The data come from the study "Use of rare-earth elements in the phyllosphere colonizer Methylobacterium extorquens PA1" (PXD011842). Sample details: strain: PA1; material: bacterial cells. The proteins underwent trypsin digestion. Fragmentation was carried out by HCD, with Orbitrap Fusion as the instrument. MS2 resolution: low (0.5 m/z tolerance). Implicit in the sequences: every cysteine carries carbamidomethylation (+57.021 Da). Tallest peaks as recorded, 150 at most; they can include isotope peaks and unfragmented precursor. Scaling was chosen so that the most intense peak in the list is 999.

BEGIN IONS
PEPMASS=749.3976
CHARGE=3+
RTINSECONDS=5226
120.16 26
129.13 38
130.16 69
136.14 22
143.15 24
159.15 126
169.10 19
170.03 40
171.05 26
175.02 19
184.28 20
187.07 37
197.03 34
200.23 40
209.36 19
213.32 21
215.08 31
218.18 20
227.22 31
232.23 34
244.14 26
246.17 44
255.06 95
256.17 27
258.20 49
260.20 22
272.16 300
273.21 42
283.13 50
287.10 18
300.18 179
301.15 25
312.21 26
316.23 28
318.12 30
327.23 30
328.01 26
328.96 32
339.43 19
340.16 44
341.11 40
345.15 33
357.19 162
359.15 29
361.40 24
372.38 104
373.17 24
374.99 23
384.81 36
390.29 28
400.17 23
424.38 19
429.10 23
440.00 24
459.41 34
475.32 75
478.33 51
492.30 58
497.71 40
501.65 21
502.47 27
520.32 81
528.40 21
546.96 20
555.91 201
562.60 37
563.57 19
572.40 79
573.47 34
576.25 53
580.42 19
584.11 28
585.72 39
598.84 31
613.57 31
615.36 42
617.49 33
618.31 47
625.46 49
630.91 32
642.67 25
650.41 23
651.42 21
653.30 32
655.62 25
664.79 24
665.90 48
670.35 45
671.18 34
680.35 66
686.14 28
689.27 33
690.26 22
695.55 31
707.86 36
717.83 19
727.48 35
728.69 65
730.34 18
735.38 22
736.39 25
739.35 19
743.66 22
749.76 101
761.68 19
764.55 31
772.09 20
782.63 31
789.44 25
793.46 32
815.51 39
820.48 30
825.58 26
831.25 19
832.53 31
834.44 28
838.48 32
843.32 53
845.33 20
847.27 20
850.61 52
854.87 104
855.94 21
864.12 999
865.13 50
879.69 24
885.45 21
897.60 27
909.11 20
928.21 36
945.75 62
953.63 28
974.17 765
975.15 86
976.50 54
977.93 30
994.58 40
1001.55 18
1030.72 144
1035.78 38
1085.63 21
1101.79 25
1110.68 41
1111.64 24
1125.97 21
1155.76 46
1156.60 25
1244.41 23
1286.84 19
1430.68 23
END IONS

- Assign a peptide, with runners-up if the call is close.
  WLGYPSGFLDGRPIDQVIGR
Assignment confidence: 99%

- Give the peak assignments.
  120.16 imm(F)
136.14 imm(Y)
159.15 imm(W)
232.23 y2
272.16 a2
300.18 b2
357.19 b3
520.32 b4
555.91 y10²⁺
572.40 y5
573.47 y5 13C
854.87 y16-H2O²⁺
864.12 y16²⁺
897.60 y8
974.17 y18²⁺
1030.72 y19²⁺
1110.68 y10
1111.64 y10 13C

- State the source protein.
  Blue-light-activated histidine kinase (TK0001_2423, A0A1P8QRY5), residues 50 to 69; the same sequence is also encoded elsewhere (other genes: 1).

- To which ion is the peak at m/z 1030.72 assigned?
  mz=1030.72; ion=y19²⁺; description=the last 19 residues (LGYPSGFLDGRPIDQVIGR), charge 2+

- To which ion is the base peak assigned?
  Peak m/z 864.12 -> y16²⁺: the last 16 residues (PSGFLDGRPIDQVIGR), charge 2+.